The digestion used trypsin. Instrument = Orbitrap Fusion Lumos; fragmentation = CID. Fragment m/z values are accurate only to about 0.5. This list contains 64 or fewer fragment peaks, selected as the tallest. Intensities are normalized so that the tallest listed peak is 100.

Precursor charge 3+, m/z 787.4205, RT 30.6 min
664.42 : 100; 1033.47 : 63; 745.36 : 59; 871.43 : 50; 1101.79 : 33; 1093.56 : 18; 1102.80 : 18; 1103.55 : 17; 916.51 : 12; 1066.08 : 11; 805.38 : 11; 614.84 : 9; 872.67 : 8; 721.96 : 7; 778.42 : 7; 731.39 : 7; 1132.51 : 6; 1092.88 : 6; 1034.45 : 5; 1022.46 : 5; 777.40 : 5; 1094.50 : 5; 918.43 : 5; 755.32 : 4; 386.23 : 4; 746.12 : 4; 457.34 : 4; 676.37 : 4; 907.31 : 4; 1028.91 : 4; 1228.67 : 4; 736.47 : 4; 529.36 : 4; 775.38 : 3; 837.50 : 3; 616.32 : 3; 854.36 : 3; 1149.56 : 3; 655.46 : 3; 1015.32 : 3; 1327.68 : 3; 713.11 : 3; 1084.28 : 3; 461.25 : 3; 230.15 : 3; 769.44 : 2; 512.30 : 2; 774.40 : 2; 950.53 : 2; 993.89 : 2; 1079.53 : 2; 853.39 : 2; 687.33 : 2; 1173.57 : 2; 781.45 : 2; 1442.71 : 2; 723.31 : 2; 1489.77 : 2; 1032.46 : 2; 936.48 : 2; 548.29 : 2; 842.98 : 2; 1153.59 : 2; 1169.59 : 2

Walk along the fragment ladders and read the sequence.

The 3+ precursor at m/z 787.4205 corresponds to a neutral mass of 2359.240 Da.

The y series goes from the C-terminus, and its starting value is water plus a proton (19.018):
y? 529.36: +510.34 = a stretch that the mass alone does not identify
y? 616.32: +86.96 = S
y? 687.33: +71.01 = A
y? 774.40: +87.07 = S
y? 871.43: +97.03 = P
y? 1228.67: +357.24 = K(+229.16)
y? 1327.68: +99.01 = V
y? 1442.71: +115.03 = D
Last y ion to MH+: 917.54 = a stretch that the mass alone does not identify

The b series goes from the N-terminus, and its starting value is a proton (1.007):
b? 461.25: +460.24 = maybe A + C(+57.02), after taking off the terminal +229.16; order not shown
b? 548.29: +87.04 = S
b? 676.37: +128.08 = Q
b? 805.38: +129.01 = E
b? 918.43: +113.05 = L/I
b? 1033.47: +115.04 = D
b? 1132.51: +99.04 = V
b? 1489.77: +357.26 = K(+229.16)

Result: [460.24 Da]SQELDVK(+229.16)PSAS[510.34 Da], incomplete where a mass is shown. I and L are not distinguished.

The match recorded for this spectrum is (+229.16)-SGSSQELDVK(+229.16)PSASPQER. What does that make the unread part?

The gap of 460.24 is (+229.16)-SGS, calculated 460.248.
The gap of 510.34 is PQER, calculated 510.255.
Total: 2359.239 Da calculated, 2359.240 Da from the precursor.

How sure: 99%
Labelled peaks:
529.36 y4
616.32 y5
687.33 y6
774.40 y7
871.43 y8
1228.67 y9
614.84 y9++
1327.68 y10
664.42 y10++
1442.71 y11
721.96 y11++
778.42 y12++
950.53 y15++
1022.46 y17++
461.25 b3
548.29 b4
676.37 b5
805.38 b6
918.43 b7
1033.47 b8
1132.51 b9
1489.77 b10
745.36 b10++
837.50 b12++
916.51 b14++
1093.56 b17++
512.30 y4-NH3
854.36 y8-NH3
655.46 y10-H2O++
769.44 y12-H2O++
736.47 b10-H2O++
777.40 a6
1034.45 b8 iso1